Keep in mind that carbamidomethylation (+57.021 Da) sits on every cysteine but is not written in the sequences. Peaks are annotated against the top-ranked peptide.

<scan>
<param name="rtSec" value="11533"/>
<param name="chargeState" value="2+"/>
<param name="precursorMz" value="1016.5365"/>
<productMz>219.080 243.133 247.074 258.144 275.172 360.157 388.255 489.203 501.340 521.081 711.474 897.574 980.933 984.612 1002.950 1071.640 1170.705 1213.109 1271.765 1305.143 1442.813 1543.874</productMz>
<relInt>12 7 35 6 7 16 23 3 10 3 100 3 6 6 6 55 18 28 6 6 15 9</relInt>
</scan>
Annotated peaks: 275.172 y2 | 388.255 y3 | 501.340 y4 | 711.474 y6 | 897.574 y8 | 984.612 y9 | 1071.640 y10 | 1170.705 y11 | 1271.765 y12 | 1442.813 y14 | 1543.874 y15 | 247.074 b2 | 360.157 b3 | 489.203 b4 | 258.144 y2-NH3 | 219.080 a2 | 243.133 internal LE
Proposed peptides:
1) DMLETGNTVSSSVPLLLQK (confident, 99%)
Molecular formula: C87H150N22O31S
Monoisotopic mass: 2031.0558 Da
Precursor error: +1.3 ppm
Cleavages seen: 13 of 18
Measured neutral mass: 2031.058 Da
Order taken from the database: D1-M2, G6-N7, S12-V13, P14-L15, Q18-K19

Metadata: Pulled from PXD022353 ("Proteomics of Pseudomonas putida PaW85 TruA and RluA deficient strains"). The sample was prepared from Pseudomonas putida KT2440. The sample: strain: PaW85 (KT2440 isogenic); material: whole cells; genotype: wild type; medium: M9 glucose + casamino acids; time: mid-log phase. Protease: trypsin. These spectra were measured on LTQ Orbitrap XL.